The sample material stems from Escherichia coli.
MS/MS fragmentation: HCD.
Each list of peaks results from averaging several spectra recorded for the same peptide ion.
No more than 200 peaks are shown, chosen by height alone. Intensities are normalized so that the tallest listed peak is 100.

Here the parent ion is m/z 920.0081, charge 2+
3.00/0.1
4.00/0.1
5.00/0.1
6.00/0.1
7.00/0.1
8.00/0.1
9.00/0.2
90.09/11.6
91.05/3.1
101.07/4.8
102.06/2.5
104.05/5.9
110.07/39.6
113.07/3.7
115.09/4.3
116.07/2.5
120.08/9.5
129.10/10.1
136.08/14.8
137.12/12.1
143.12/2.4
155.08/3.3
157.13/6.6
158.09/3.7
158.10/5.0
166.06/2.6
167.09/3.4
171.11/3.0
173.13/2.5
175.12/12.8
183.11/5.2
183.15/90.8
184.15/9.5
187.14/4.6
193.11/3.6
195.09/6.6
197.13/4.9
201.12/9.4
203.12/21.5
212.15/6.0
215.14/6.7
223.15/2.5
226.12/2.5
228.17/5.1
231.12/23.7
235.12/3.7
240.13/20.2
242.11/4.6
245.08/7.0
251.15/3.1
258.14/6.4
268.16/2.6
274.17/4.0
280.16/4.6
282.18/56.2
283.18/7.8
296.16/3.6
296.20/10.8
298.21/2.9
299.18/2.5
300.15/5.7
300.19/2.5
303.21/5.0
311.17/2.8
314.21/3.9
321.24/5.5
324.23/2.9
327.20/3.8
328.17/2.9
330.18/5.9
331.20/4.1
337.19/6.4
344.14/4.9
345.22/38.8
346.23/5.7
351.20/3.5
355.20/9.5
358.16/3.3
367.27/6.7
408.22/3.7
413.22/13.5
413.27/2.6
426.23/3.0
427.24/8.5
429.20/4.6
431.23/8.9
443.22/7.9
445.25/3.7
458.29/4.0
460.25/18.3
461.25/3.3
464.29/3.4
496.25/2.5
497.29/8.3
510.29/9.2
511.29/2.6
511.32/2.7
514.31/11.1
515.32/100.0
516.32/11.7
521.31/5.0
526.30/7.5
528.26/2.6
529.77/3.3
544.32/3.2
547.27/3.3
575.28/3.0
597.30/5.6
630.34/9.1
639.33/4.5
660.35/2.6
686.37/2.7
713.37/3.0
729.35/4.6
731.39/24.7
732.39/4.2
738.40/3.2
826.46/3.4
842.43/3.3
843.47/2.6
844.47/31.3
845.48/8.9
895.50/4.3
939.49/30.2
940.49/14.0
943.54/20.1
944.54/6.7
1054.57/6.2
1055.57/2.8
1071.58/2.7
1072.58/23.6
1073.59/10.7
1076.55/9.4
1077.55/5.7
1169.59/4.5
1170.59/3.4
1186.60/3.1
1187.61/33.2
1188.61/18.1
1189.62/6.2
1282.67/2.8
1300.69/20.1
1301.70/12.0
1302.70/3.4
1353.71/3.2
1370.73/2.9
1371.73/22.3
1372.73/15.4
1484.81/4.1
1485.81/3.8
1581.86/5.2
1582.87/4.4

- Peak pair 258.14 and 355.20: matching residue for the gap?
  Observed difference: 97.06. Matching residue: proline (P). Residue mass: 97.05.

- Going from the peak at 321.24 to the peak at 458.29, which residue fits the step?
  Delta = 137.05; match: histidine (H) (residue mass 137.06).

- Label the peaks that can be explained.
    321.24 y2
  458.29 y3
  515.32 y4
  630.34 y5
  731.39 y6
  844.47 y7
  943.54 y8
  1072.58 y9
  1187.61 y10
  1300.69 y11
  1371.73 y12
  686.37 y12^2
  1484.81 y13
  1581.86 y14
  258.14 b3
  355.20 b4
  826.46 y7-H2O
  1054.57 y9-H2O
  1169.59 y10-H2O
  1282.67 y11-H2O
  1353.71 y12-H2O
  240.13 b3-H2O
  337.19 b4-H2O
  521.31 b6-H2O
  327.20 a4
  282.18 internal-PIA
  296.20 internal-VIT-H2O
  298.21 internal-IAL
  300.15 internal-ALD
  314.21 internal-VIT
  324.23 internal-LPI
  331.20 internal-GHK[+8.0142]
  344.14 internal-DEV
  358.16 internal-LDE
  429.20 internal-ALDE
  510.29 internal-PIALD
  639.33 internal-PIALDE
  102.06 Imm-E
  110.07 Imm-H
  283.18 internal-PIA 13C
  511.29 internal-PIALD 13C
  516.32 y4 13C
  732.39 y6 13C
  845.48 y7 13C
  944.54 y8 13C
  1055.57 y9-H2O 13C
  1073.59 y9 13C
  1170.59 y10-H2O 13C
  1188.61 y10 13C
  1189.62 y10 13C2
  1301.70 y11 13C
  1302.70 y11 13C2
  1372.73 y12 13C
  1485.81 y13 13C
  1582.87 y14 13C

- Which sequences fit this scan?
  GSLPIALDEVITDGHK[+8.0142]R[+10.0083]
Confidence: almost certain, 99%

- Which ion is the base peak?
  At m/z 515.32 the ion is y4, which denotes the last 4 residues (GHKR), charge 1+.

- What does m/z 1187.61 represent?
  The signal at m/z 1187.61 is annotated y10: the last 10 residues (DEVITDGHKR), charge 1+.

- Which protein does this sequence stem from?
  Bifunctional aldehyde-alcohol dehydrogenase AdhE (adhE, P0A9Q7), residues 465 to 481.

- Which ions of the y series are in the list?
  y2, y3, y4, y5, y6, y7, y8, y9, y10, y11, y12, y13 and y14.